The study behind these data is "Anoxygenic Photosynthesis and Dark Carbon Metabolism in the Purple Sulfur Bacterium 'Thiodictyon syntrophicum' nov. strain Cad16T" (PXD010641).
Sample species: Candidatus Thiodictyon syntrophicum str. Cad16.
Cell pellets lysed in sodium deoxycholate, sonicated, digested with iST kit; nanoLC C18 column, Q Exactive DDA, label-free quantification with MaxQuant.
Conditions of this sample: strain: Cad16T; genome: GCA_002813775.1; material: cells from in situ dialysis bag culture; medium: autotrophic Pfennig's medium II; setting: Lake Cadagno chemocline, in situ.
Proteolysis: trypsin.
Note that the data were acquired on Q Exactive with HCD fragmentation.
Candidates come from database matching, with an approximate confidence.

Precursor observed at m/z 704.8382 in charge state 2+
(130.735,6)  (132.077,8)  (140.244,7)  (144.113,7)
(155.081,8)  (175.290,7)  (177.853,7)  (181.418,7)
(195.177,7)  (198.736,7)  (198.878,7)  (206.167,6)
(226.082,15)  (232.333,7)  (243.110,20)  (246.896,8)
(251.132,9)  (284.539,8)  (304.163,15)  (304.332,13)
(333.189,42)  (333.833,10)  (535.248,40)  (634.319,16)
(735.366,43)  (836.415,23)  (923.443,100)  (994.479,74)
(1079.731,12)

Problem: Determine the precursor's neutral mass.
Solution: The value is 1407.662 Da, the product of (m/z − 1.00728) and 2.

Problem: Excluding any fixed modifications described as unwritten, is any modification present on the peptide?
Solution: None.

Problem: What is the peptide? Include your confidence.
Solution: ATNQASTTVSDGRT, secure, 99%

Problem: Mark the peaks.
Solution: 333.19: y3, 535.25: y5, 634.32: y6, 735.37: y7, 836.42: y8, 923.44: y9, 994.48: y10, 155.08: b2-H2O, 243.11: int NQ